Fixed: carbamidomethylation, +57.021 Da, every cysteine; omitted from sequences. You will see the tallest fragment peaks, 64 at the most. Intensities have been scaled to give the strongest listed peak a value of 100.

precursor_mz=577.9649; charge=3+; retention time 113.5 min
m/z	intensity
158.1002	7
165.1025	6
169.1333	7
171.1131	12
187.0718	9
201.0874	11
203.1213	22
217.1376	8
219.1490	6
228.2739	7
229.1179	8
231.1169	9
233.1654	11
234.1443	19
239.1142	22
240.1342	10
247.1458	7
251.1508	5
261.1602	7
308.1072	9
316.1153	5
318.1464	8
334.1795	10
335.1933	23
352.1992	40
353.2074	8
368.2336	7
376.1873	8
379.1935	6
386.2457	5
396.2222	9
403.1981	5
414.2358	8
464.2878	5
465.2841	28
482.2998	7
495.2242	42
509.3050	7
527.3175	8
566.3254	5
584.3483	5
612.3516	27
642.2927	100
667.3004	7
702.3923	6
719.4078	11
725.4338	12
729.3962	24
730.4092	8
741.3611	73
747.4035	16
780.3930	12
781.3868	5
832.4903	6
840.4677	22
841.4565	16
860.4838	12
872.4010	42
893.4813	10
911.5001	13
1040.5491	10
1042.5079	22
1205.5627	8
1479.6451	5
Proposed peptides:
1. IGVGSLYGLMVFCTSK - 99%
Mods: only the fixed ones
Formula: C78H126N18O22S2
Calculated monoisotopic mass: 1730.8736 Da
Mass error: -0.4 ppm
Precursor neutral mass: 1730.873 Da
Stretches of unproven order: I1-G2, V3-S5, S15-K16
Marked peaks:
171.11 → b2
203.12 → internal MV-CO
219.15 → internal VF-CO
231.12 → internal MV
234.14 → y2
247.15 → internal VF
308.11 → internal FC
335.19 → y3
396.22 → b5-H2O
414.24 → b5
495.22 → y4
509.31 → b6-H2O
527.32 → b6
642.29 → y5
719.41 → a8
729.40 → b8-H2O
741.36 → y6
747.40 → b8
781.39 → y14++
832.49 → a9
860.48 → b9
872.40 → y7
1042.51 → y9
1205.56 → y10

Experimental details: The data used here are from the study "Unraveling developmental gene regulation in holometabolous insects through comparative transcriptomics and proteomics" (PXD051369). Sample origin: Bombyx mori. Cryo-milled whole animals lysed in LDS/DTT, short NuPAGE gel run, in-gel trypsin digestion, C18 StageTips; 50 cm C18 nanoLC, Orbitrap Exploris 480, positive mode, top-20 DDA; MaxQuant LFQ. Sample conditions: material: whole animal; time: egg, freshly laid (white); stage: egg. Enzyme: trypsin. The measurements used Orbitrap Exploris 480 as the mass spectrometer and HCD for fragmentation.